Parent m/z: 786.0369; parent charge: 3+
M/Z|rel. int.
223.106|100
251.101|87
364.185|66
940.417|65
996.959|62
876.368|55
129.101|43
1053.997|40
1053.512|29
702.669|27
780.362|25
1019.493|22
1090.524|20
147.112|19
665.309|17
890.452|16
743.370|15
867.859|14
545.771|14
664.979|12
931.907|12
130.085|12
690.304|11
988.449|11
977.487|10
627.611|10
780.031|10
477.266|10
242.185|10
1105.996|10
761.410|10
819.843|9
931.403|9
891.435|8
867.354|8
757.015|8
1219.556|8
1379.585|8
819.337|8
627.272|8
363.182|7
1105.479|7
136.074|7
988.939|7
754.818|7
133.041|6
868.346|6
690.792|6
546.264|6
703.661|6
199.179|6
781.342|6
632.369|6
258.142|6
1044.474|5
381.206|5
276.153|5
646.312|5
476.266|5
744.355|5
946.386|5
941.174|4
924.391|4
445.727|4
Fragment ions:
- y1 +K, 147.112
- y2 +E, 276.153
- y3 +S, 363.182
- y4 +L, 476.266
- y5 +R, 632.369
- y6 +E, 761.410
- y6^2+, 381.206
- y7 +E, 890.452
- y7^2+, 445.727
- y8 +E, 1019.493
- y9 +A, 1090.524
- y9^2+, 545.771
- y10 +E, 1219.556
- y11 +C[Carbamidomethyl], 1379.585
- y11^2+, 690.304
- y12^2+ +E, 754.818
- y13^2+ +E, 819.337
- y14^2+ +N, 876.368
- y15^2+ +K, 940.417
- y16^2+ +L, 996.959
- y17^2+ +L, 1053.512
- y17^3+, 702.669
- b2 +SY, 251.101
- b3 +L, 364.185
- b4 +L, 477.266
- b8, 977.487
- b18^2+, 1105.479
- y1-H2O, 129.101
- y1-NH3, 130.085
- y2-H2O, 258.142
- y14-H2O^2+, 867.354
- y14-NH3^2+, 867.859
- y15-H2O^2+, 931.403
- y17-H2O^2+, 1044.474
- b15-H2O^2+, 931.907
- b16-H2O^2+, 988.449
- b16-NH3^2+, 988.939
- a2, 223.106
- p-H2O^3+, 780.031
- p-NH3^3+, 780.362
- internal LK, 242.185
- immonium C(cam), 133.041
- immonium Y, 136.074
- y13^2+ isotope, 819.843
Match: SYLLKNEEC[Carbamidomethyl]EAEEERLSEK
ID confidence: almost certain
Formula: C98H158N26O39S
Calculated mass: 2355.0900 Da
Mass error: -0.5 ppm
Share of listed intensity explained: 83%
Backbone bonds with an ion: 17 of 18
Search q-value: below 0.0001
Precursor neutral mass: 2355.089 Da
Residues the ladder does not order: S1-Y2

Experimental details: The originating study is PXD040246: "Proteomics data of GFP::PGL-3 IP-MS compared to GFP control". Taxon: Caenorhabditis elegans. Embryo extracts incubated with GFP-Trap beads, washed, boiled in SDS buffer, SDS-PAGE and in-gel digestion; nanoLC (C18, 73-min gradient) on Orbitrap Exploris 480 with FAIMS Pro (CV -45/-65), DDA, label-free quantification. The sample: material: embryos; treatment: heat stress (26 °C); extract: GFP-Trap immunoprecipitation. Proteins were cut into peptides with trypsin. Instrument: Orbitrap Exploris 480 (fragmentation by HCD).